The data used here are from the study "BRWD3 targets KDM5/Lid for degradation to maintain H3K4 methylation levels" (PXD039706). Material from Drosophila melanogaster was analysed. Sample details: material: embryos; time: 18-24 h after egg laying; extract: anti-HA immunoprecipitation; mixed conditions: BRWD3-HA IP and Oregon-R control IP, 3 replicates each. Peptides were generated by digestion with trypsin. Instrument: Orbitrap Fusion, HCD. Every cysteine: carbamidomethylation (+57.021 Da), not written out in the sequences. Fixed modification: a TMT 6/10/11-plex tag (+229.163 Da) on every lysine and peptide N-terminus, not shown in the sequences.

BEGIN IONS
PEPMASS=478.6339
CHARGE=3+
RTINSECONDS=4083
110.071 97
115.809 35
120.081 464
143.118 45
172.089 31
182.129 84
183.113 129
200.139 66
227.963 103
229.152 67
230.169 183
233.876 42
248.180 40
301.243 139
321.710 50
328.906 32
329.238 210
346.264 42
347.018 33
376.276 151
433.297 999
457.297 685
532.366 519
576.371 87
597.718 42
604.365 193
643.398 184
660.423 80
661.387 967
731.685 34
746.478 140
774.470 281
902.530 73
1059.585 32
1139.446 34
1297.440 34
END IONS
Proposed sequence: VQFGLQVGK
Confidence: 0.99
Precursor error: -0.6 ppm | Intensity explained: 83% | Backbone bonds with an ion: 8 of 8 | Neutral mass: 1432.880 Da
Matched peaks: y1 (376.276); y2 (433.297); y3 (532.366); y4 (660.423); b1 (329.238); b2 (457.297); b3 (604.365); b4 (661.387); b5 (774.470); b6 (902.530); y4-NH3 (643.398); a1 (301.243); a3 (576.371); a5 (746.478); Imm-F (120.081); whole tag (230.169)